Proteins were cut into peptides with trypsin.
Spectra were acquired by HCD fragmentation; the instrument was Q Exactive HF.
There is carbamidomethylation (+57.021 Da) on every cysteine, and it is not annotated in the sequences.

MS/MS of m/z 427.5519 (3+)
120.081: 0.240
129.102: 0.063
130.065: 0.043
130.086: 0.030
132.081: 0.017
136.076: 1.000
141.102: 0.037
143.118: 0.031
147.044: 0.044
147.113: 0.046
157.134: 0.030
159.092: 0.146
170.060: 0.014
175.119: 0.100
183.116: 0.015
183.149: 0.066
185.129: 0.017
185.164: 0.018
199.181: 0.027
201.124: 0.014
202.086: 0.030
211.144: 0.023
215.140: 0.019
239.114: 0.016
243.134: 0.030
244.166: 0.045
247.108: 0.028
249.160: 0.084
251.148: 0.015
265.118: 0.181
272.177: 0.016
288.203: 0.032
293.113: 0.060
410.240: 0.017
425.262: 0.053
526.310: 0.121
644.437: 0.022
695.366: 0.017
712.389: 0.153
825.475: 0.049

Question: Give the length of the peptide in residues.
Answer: 9 residues long.

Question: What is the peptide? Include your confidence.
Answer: YEYLWTHIR
Posterior probability: 99%
Alternative assignments: nothing close

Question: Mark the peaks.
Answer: Y immonium 136.08 | W immonium 159.09 | y1 175.12 | internal TH 239.11 | internal HI 251.15 | a2 265.12 | y2 288.20 | b2 293.11 | y3 425.26 | y4 526.31 | y5-NH3 695.37 | y5 712.39 | y6 825.48